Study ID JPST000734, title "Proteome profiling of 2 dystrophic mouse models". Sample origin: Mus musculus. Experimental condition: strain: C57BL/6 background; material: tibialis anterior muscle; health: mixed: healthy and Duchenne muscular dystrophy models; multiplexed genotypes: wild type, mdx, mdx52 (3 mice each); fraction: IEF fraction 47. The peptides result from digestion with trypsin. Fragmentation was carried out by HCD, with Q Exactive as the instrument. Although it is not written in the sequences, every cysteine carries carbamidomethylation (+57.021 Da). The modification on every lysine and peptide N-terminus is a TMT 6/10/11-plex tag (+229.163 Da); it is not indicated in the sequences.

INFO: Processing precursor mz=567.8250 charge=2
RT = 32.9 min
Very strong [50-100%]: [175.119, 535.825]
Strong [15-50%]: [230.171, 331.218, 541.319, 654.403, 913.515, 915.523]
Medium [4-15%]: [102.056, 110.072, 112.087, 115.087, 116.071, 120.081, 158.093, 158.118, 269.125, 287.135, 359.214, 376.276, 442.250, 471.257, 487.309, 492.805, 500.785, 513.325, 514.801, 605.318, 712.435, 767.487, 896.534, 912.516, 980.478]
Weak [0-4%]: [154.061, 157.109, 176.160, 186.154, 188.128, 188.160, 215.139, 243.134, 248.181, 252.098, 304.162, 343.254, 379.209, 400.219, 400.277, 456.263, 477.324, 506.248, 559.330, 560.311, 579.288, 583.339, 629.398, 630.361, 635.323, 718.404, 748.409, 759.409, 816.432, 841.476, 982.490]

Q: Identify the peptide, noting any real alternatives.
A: EM[+15.9949]VLLER
Estimated confidence: confident, 99%
Other possibilities: none in contention

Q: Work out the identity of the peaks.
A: [(102.056, "imm E"), (112.087, "imm R-NH3"), (157.109, "y1-H2O"), (158.093, "y1-NH3"), (175.119, "y1"), (230.171, "tag ion"), (287.135, "y2-NH3"), (304.162, "y2"), (331.218, "a1"), (359.214, "b1"), (400.219, "y3-NH3"), (442.250, "b2-CH4SO"), (506.248, "b2"), (535.825, "parent-CH4SO++"), (541.319, "b3-CH4SO"), (605.318, "b3"), (629.398, "y5"), (654.403, "b4-CH4SO"), (712.435, "y6-CH4SO"), (718.404, "b4"), (759.409, "y6-NH3"), (767.487, "b5-CH4SO"), (896.534, "b6-CH4SO")]

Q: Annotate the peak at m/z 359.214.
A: At m/z 359.214 the ion is b1, which denotes the first residue (E), charge 1+.

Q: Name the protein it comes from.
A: Extracellular tyrosine-protein kinase PKDCC (Pkdcc, Q5RJI4), residues 199 to 205.

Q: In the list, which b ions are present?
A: b1, b2, b3 and b4.

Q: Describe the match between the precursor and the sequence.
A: The computed m/z is 567.8231; the error is therefore +3.3 ppm.